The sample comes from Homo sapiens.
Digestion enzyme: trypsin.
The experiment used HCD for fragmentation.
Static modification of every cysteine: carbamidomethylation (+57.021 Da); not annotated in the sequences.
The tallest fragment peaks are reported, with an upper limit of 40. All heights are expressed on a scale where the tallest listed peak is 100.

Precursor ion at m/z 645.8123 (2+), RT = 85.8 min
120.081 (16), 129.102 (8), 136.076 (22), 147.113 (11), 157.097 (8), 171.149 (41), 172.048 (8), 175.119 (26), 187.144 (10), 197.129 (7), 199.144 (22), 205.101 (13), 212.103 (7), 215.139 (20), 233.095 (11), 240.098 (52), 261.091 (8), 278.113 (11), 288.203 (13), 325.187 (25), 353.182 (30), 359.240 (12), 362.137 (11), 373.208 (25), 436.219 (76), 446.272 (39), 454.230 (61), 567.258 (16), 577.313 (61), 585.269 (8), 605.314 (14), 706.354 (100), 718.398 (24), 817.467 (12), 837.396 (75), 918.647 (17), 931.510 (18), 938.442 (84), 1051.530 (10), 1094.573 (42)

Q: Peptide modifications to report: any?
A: Yes, the peptide has cyclisation to pyroglutamate on the N-terminus.

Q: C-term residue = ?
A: R (arginine).

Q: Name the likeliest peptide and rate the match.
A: (pyro)-QQITMEMSALR
Chance of being right: 0.99
Could also be: none found

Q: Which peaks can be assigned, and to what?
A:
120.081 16 unassigned
129.102 8 unassigned
136.076 22 unassigned
147.113 11 unassigned
157.097 8 unassigned
171.149 41 unassigned
172.048 8 unassigned
175.119 26 y1
187.144 10 IT-CO internal
197.129 7 IT-H2O internal
199.144 22 unassigned
205.101 13 TM-CO internal
212.103 7 a2
215.139 20 IT internal
233.095 11 TM internal
240.098 52 b2
261.091 8 ME internal
278.113 11 unassigned
288.203 13 y2
325.187 25 a3
353.182 30 b3
359.240 12 y3
362.137 11 TME internal
373.208 25 unassigned
436.219 76 b4-H2O
446.272 39 y4
454.230 61 b4
567.258 16 b5-H2O
577.313 61 y5
585.269 8 b5
605.314 14 unassigned
706.354 100 y6
718.398 24 unassigned
817.467 12 unassigned
837.396 75 y7
918.647 17 unassigned
931.510 18 unassigned
938.442 84 y8
1051.530 10 y9
1094.573 42 unassigned

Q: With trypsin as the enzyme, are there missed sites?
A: No missed cleavages.

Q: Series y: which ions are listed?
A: y1, y2, y3, y4, y5, y6, y7, y8 and y9.

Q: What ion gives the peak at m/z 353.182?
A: m/z 353.182 corresponds to b3, i.e. the first 3 residues (QQI), charge 1+.

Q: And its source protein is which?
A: Zinc finger protein 106 (ZNF106, Q9H2Y7), residues 1096 to 1106.